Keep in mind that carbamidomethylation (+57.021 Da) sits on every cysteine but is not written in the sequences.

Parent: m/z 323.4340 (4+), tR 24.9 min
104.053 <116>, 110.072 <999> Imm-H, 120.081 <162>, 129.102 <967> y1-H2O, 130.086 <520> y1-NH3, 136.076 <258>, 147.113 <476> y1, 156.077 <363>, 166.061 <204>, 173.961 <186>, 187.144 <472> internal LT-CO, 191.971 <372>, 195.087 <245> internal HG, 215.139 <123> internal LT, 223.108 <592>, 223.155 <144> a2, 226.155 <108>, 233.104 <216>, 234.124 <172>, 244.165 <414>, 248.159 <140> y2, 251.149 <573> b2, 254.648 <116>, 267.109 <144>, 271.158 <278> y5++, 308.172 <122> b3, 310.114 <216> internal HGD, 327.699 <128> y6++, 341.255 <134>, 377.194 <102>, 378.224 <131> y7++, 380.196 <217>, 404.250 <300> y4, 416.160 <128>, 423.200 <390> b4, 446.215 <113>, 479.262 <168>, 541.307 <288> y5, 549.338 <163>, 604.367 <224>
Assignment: IHGDLTLHGVTK
Probability correct: 99%
Close rivals: none found
Modified residues: none
Mass error: -1.8 ppm
Matched intensity: 58%
Backbone bonds with an ion: 9 of 11

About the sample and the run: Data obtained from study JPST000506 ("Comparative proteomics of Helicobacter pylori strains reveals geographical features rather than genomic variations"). Recorded for this sample: organism: Helicobacter pylori. Proteins were subjected to digestion with trypsin.